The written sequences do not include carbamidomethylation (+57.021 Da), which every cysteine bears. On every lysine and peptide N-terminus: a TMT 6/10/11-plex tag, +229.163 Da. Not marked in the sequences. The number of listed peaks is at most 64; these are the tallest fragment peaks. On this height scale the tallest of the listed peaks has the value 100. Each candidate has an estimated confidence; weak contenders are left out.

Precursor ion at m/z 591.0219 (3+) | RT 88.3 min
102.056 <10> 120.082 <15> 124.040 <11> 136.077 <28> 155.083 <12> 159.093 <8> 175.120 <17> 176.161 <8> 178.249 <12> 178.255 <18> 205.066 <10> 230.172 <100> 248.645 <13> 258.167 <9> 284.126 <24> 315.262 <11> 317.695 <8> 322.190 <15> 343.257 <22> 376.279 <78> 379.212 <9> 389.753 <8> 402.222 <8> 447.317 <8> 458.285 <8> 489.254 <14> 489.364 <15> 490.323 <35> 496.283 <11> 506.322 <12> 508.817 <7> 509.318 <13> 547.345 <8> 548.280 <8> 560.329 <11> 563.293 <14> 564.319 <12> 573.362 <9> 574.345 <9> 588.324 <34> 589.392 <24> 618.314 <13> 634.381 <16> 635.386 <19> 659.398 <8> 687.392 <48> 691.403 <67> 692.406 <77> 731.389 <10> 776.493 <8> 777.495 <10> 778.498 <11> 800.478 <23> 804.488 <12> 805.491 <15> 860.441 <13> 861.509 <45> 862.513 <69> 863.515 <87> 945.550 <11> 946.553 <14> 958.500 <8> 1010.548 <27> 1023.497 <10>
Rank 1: GDSVVLPGEVVNK (99%)
Chemical formula: C73[13C]8H137N17[15N]2O24
Precursor error: +8.2 ppm
Share of listed intensity explained: 30%
Bond coverage: 8 of 12
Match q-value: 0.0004
Protein match: Transcriptional regulator, Crp/Fnr family (Dhaf_0709, B8FVY7)
Location: 37-49
Organism: Desulfitobacterium hafniense
Order taken from the database: G1-D2, P7-V10
What each peak is:
mz,ion
376.279,y(1)
490.323,y(2)
589.392,y(3)
402.222,b(2)
489.254,b(3)
588.324,b(4)
687.392,b(5)
800.478,b(6)
560.329,a(4)
659.398,a(5)
102.056,imm. E
230.172,whole tag

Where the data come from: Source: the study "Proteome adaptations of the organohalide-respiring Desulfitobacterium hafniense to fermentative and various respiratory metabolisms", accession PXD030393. Organism: Desulfitobacterium hafniense DCB-2. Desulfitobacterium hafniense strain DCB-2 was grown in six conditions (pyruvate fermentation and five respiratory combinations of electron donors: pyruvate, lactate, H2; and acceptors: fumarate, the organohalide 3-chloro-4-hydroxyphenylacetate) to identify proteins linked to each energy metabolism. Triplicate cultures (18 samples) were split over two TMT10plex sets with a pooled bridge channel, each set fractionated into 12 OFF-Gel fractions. The sample: strain: DCB-2; material: cells; extract: OFF-Gel peptide fraction; fraction: 01. Enzyme used for proteolysis: trypsin. Mass spectrometer Orbitrap Fusion Lumos, fragmentation HCD.